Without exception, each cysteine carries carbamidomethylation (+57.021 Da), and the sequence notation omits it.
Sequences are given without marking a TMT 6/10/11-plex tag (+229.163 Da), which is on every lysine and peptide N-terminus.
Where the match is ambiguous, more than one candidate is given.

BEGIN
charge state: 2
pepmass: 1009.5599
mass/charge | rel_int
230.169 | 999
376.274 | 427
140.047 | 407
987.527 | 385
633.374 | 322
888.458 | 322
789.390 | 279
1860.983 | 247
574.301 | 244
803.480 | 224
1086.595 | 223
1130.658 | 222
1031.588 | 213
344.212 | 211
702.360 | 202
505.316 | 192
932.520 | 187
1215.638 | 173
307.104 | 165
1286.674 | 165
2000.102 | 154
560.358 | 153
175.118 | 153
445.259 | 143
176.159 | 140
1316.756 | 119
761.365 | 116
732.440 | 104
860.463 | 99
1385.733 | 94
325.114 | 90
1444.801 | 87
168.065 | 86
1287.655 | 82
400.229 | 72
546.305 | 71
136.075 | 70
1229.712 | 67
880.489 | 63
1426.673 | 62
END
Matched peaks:
- y(1) +K, 376.27
- y(2) +E, 505.32
- y(3) +Q, 633.37
- y(4) +V, 732.44
- y(5) +A, 803.48
- y(6) +E, 932.52
- y(7) +V, 1031.59
- y(8) +V, 1130.66
- y(10) +SV, 1316.76
- b(1) +N, 344.21
- b(2) +T, 445.26
- b(3) +E, 574.30
- b(4) +Q, 702.36
- b(5) +S, 789.39
- b(6) +V, 888.46
- b(7) +V, 987.53
- b(8) +V, 1086.60
- b(9) +E, 1215.64
- b(10) +A, 1286.67
- b(11) +V, 1385.73
- a(3), 546.31
- a(6), 860.46
- whole tag, 230.17
Interpretation: NTEQSVVVEAVQEK [almost certain]
Modifications: only the fixed ones
Formula: C81[13C]8H150N20[15N]2O30
Theoretical neutral mass: 2017.1097 Da
Precursor mass error: -2.2 ppm
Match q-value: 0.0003
Species: Nematostella vectensis
Precursor neutral mass: 2017.105 Da

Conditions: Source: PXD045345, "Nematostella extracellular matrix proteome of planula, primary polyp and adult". Species sampled: Nematostella vectensis. Experimental condition: material: decellularized mesoglea (extracellular matrix). The protease used was trypsin. Measured on Q Exactive.